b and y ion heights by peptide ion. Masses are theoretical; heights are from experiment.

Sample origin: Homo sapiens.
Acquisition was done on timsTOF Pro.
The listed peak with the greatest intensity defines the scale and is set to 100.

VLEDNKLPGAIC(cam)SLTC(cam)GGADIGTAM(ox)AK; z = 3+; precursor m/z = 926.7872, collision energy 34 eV
213.1598 = 57 b2, 365.1853 = 42 y3, 436.2224 = 18 y4, 457.2293 = 31 b4, 584.2603 = 38 y12^2,
594.2916 = 59 y6, 634.7841 = 73 y13^2, 655.8423 = 33 b12^2, 699.3583 = 97 b13^2, 699.3672 = 66 b6,
707.3756 = 29 y7, 734.8422 = 21 y15^2, 755.9003 = 54 b14^2, 812.4512 = 73 b7, 822.4026 = 28 y8,
871.3995 = 53 y17^2, 943.4609 = 34 b18^2, 978.9795 = 27 b19^2, 983.9552 = 31 y20^2, 1007.4826 = 12 y11,
1036.4930 = 38 b20^2, 1037.5626 = 100 b10, 1040.4972 = 39 y21^2, 1093.0350 = 52 b21^2, 1150.6466 = 22 b11,
1167.5133 = 23 y12, 1172.0696 = 27 b23^2, 1268.5609 = 34 y13

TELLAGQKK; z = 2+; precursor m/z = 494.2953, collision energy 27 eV
231.0975 = 52 b2, 344.1816 = 93 b3, 403.2664 = 100 y3, 457.2657 = 44 b4, 531.3250 = 61 y5,
644.4090 = 44 y6, 713.3828 = 82 b7, 757.4930 = 49 y7, 886.5356 = 26 y8

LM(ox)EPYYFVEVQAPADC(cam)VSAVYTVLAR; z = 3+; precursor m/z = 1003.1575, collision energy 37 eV
246.1561 = 51 y2, 359.2401 = 55 y3, 390.1693 = 43 b3, 458.3085 = 73 y4, 559.3562 = 40 y5,
619.8317 = 38 y11^2, 650.2854 = 53 b5, 722.4196 = 50 y6, 761.3901 = 100 y14^2, 796.9087 = 79 y15^2,
813.3488 = 31 b6, 821.4880 = 24 y7, 860.9380 = 36 y16^2, 892.5251 = 46 y8, 910.4722 = 43 y17^2,
960.4172 = 33 b7, 974.9935 = 63 y18^2, 979.5571 = 43 y9, 1024.5277 = 43 y19^2, 1059.4856 = 29 b8,
1078.6255 = 39 y10, 1098.0619 = 51 y20^2, 1188.5282 = 27 b9, 1238.6561 = 30 y11, 1287.5966 = 21 b10,
1415.6552 = 33 b11, 1486.6923 = 23 b12

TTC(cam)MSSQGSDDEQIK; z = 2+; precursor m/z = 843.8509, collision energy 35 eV
260.1969 = 100 y2, 363.1333 = 40 b3, 494.1738 = 38 b4, 517.2980 = 71 y4, 581.2058 = 47 b5,
632.3250 = 47 y5, 668.2379 = 30 b6, 747.3519 = 50 y6, 796.2964 = 52 b7, 834.3840 = 9 y7,
853.3179 = 56 b8, 891.4054 = 72 y8, 1019.4640 = 37 y9, 1106.4960 = 41 y10, 1193.5281 = 42 y11,
1299.4464 = 57 b12, 1324.5685 = 57 y12

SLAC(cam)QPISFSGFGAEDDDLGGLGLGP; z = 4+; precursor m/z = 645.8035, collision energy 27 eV
201.1234 = 82 b2, 456.2816 = 15 y5, 560.2497 = 100 b5, 913.4625 = 43 y10

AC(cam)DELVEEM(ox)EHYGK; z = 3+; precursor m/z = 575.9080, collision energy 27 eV
347.1020 = 53 b3, 367.1976 = 34 y3, 504.2565 = 32 y4, 569.2477 = 54 y9^2, 589.2286 = 30 b5,
625.7897 = 45 y10^2, 633.2991 = 59 y5, 688.2971 = 37 b6, 690.3110 = 85 y11^2, 747.8245 = 100 y12^2,
780.3345 = 60 y6, 827.8398 = 39 y13^2, 909.3771 = 31 y7, 1038.4197 = 48 y8, 1137.4882 = 34 y9

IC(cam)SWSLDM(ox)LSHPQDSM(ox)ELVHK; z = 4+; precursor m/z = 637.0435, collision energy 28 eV
361.1540 = 41 b3, 600.2899 = 71 y10^2, 625.3668 = 71 y5, 634.2654 = 36 b5, 712.3354 = 84 y12^2,
772.4022 = 39 y6, 842.3951 = 100 y14^2, 862.3763 = 40 b7, 899.9086 = 67 y15^2, 956.4506 = 8 y16^2,
974.4612 = 100 y8, 999.9666 = 50 y17^2, 1093.0062 = 51 y18^2

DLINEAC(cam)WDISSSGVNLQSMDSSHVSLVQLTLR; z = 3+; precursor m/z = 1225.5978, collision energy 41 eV
342.2024 = 61 b3, 456.2453 = 80 b4, 585.2878 = 30 b5, 630.3933 = 35 y5, 656.3250 = 65 b6,
729.4617 = 70 y6, 836.9380 = 80 y15^2, 842.5458 = 47 y7, 900.9673 = 95 y16^2, 1002.4349 = 96 b8,
1014.5308 = 78 y18^2, 1028.6462 = 41 y9, 1117.4619 = 93 b9, 1136.0917 = 61 y21^2, 1179.6078 = 100 y22^2,
1223.1238 = 9 y23^2, 1252.7372 = 43 y11, 1510.2343 = 72 y27^2

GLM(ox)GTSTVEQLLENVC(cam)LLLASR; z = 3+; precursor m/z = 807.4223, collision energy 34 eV
476.2173 = 67 b5, 559.3562 = 93 y5, 672.4403 = 84 y6, 763.3655 = 100 b8, 832.4709 = 16 y7,
931.5394 = 42 y8

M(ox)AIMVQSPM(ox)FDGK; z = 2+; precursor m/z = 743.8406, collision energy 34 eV
319.1612 = 100 y3, 332.1638 = 94 b3, 463.2043 = 88 b4, 466.2296 = 70 y4, 562.2728 = 68 b5,
690.3314 = 86 b6, 710.3178 = 41 y6, 777.3633 = 79 b7, 797.3498 = 53 y7, 925.4084 = 43 y8,
1024.4768 = 90 y9, 1155.5173 = 16 y10